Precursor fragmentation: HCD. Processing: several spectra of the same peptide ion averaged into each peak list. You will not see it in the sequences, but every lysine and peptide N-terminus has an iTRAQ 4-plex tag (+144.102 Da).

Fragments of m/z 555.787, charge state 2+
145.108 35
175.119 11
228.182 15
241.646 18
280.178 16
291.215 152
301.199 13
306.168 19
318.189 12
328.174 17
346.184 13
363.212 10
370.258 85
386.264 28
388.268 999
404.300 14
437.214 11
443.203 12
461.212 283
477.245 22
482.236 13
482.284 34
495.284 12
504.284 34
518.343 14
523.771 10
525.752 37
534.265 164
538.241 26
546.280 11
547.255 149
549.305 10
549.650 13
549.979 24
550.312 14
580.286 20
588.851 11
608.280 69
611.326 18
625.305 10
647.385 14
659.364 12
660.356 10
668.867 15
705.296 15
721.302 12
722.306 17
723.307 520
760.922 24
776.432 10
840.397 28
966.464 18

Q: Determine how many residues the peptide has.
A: The peptide is 8 residues long.

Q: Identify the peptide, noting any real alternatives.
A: GGSDFDPK (confident, 99%)

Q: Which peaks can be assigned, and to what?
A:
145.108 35 tag ion
175.119 11 n/a
228.182 15 n/a
241.646 18 n/a
280.178 16 n/a
291.215 152 y1
301.199 13 n/a
306.168 19 n/a
318.189 12 a3
328.174 17 b3-H2O
346.184 13 b3
363.212 10 n/a
370.258 85 y2-H2O
386.264 28 n/a
388.268 999 y2
404.300 14 n/a
437.214 11 n/a
443.203 12 b4-H2O
461.212 283 b4
477.245 22 n/a
482.236 13 n/a
482.284 34 n/a
495.284 12 n/a
504.284 34 n/a
518.343 14 n/a
523.771 10 n/a
525.752 37 n/a
534.265 164 n/a
538.241 26 n/a
546.280 11 n/a
547.255 149 n/a
549.305 10 n/a
549.650 13 n/a
549.979 24 n/a
550.312 14 n/a
580.286 20 a5
588.851 11 n/a
608.280 69 b5
611.326 18 n/a
625.305 10 n/a
647.385 14 n/a
659.364 12 n/a
660.356 10 n/a
668.867 15 n/a
705.296 15 b6-H2O
721.302 12 n/a
722.306 17 n/a
723.307 520 b6
760.922 24 n/a
776.432 10 n/a
840.397 28 n/a
966.464 18 n/a

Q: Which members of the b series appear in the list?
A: b3, b4, b5 and b6.

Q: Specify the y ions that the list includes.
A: y1 and y2.